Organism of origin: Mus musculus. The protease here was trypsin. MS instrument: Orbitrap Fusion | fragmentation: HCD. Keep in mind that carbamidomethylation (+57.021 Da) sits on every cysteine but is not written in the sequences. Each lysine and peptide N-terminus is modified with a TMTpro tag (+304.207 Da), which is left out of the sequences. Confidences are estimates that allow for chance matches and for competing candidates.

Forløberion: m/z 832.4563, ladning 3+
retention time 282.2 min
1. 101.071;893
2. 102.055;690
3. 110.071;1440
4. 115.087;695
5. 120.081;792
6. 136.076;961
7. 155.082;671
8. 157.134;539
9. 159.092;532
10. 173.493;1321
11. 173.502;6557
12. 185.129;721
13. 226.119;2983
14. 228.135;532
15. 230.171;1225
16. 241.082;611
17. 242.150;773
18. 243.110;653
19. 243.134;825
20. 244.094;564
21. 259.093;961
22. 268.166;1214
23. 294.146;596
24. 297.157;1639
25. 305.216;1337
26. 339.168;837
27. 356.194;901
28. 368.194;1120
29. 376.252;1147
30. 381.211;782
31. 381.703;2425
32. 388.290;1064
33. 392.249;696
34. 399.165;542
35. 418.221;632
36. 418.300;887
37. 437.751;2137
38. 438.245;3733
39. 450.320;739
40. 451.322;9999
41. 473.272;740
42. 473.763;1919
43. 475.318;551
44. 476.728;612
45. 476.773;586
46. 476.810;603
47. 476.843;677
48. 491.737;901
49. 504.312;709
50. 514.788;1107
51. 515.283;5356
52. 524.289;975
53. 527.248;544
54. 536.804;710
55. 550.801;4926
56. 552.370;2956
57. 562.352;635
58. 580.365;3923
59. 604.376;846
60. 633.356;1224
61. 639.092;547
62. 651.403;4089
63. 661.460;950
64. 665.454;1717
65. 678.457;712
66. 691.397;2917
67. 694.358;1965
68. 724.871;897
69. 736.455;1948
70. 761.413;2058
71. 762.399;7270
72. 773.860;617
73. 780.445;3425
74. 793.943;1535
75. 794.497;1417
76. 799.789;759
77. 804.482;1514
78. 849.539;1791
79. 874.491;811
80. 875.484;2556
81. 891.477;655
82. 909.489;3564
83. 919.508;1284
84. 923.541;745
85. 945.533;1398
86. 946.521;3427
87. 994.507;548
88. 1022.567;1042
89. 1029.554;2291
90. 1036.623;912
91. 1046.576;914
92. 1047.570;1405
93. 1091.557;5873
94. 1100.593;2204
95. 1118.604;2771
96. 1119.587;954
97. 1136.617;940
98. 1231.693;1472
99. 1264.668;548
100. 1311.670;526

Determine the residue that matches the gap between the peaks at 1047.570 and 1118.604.
A residue mass of 71.037, that of alanine (A), matches the observed gap of 71.034.

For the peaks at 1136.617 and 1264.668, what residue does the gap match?
gap=128.051; residue=glutamine (Q); residue mass=128.059

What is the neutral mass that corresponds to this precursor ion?
Neutral mass = 3 × (m/z − 1.00728) = 2494.347 Da.

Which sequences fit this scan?
AQEQ(deam)LATALQNLEEAEK, 98%

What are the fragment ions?
451.32  y1
580.37  y2
651.40  y3
780.45  y4
909.49  y5
1022.57  y6
1136.62  y7
1264.67  y8
376.25  b1
504.31  b2
633.36  b3
762.40  b4
875.48  b5
946.52  b6
1047.57  b7
1118.60  b8
1231.69  b9
562.35  y2-H2O
891.48  y5-H2O
1119.59  y7-NH3
1029.55  b7-H2O
1100.59  b8-H2O
356.19  internal LQN
101.07  Imm-Q
102.06  Imm-E
305.22  whole tag